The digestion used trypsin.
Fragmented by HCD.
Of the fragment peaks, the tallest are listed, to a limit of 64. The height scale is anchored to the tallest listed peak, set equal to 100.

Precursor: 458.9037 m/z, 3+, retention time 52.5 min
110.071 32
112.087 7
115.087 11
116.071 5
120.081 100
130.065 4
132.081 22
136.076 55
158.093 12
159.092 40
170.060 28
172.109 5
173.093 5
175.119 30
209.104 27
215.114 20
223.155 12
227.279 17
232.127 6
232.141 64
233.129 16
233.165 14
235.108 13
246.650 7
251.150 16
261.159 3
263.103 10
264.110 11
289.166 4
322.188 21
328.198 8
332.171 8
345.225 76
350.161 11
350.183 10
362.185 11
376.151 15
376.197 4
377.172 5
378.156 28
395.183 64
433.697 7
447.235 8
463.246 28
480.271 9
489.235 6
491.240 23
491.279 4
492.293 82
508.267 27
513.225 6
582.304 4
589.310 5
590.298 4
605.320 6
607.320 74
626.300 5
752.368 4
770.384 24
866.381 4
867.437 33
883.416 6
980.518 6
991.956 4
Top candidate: WAHLPYDFLGR
Confidence in the match: 0.99
Formula: C67H91N17O15; Calculated mass: 1373.6881 Da; Bonds covered: 8 of 10; Precursor neutral mass: 1373.689 Da; Termini: one end was not made by the enzyme; Order not fixed by the main ion series: W1-H3
Annotated peaks:
110.071 32 Imm-H
112.087 7 Imm-R-NH3
115.087 11 unassigned
116.071 5 unassigned
120.081 100 Imm-F
130.065 4 unassigned
132.081 22 unassigned
136.076 55 Imm-Y
158.093 12 y1-NH3
159.092 40 Imm-W
170.060 28 unassigned
172.109 5 unassigned
173.093 5 unassigned
175.119 30 y1
209.104 27 internal AH
215.114 20 y2-NH3
223.155 12 internal HL-CO
227.279 17 unassigned
232.127 6 unassigned
232.141 64 y2
233.129 16 unassigned
233.165 14 internal FL-CO
235.108 13 internal DF-CO
246.650 7 y4++
251.150 16 internal HL
261.159 3 internal FL
263.103 10 internal DF
264.110 11 unassigned
289.166 4 unassigned
322.188 21 internal AHL
328.198 8 y3-NH3
332.171 8 unassigned
345.225 76 y3
350.161 11 unassigned
350.183 10 unassigned
362.185 11 unassigned
376.151 15 internal PYD
376.197 4 unassigned
377.172 5 b3-H2O
378.156 28 unassigned
395.183 64 b3
433.697 7 unassigned
447.235 8 unassigned
463.246 28 unassigned
480.271 9 a4
489.235 6 internal LPYD
491.240 23 unassigned
491.279 4 unassigned
492.293 82 y4
508.267 27 b4
513.225 6 unassigned
582.304 4 unassigned
589.310 5 y5-H2O
590.298 4 y5-NH3
605.320 6 b5
607.320 74 y5
626.300 5 unassigned
752.368 4 y6-H2O
770.384 24 y6
866.381 4 unassigned
867.437 33 y7
883.416 6 b7
980.518 6 y8
991.956 4 unassigned